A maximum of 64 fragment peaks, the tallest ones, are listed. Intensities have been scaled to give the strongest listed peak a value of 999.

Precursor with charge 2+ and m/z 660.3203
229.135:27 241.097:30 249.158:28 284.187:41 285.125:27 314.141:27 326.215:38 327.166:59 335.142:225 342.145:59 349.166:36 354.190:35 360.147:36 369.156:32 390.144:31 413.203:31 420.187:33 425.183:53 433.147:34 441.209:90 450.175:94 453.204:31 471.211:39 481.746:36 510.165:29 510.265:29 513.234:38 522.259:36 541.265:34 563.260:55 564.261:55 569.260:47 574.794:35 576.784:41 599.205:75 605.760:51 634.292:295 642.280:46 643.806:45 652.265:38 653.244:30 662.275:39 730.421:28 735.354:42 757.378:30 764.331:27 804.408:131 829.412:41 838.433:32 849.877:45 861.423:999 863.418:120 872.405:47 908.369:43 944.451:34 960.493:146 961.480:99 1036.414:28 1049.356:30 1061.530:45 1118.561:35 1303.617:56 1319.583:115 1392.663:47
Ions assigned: 450.175: y(3) +DC[Carbamidomethyl]R | 563.260: y(4) +L | 634.292: y(5) +A | 804.408: y(7) +AV | 861.423: y(8) +G | 960.493: y(9) +V | 1061.530: y(10) +T | 1118.561: y(11) +G | 360.147: b(4) | 757.378: b(9) | 433.147: y(3)-NH3 | 522.259: y(10)-H2O²⁺ | 241.097: b(3)-H2O | 342.145: b(4)-H2O | 441.209: b(5)-H2O | 569.260: b(7)-H2O
Candidate: NSGTVGAVALDC[Carbamidomethyl]R, 99%
Formula: C52H90N18O20S | Calculated monoisotopic mass: 1318.6299 Da | Backbone bonds with an ion: 8 of 12 | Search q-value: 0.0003 | Protein: Isoaspartyl peptidase/L-asparaginase (Asrgl1, Q8C0M9) | Residues: 182-194 | Order not shown by the fragments: N1-S2, A7-V8, D11-R13

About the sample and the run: Sampled organism(s): Mus musculus. Sample details: material: sperm from caudal epididymis; time: 8 weeks old; multiplexed genotypes: Tmem232 knockout and wild type. The protein sample was treated with trypsin for digestion. MS used: timsTOF Pro. Where isotope peaks gave a fragment's charge, it was converted to its singly charged m/z.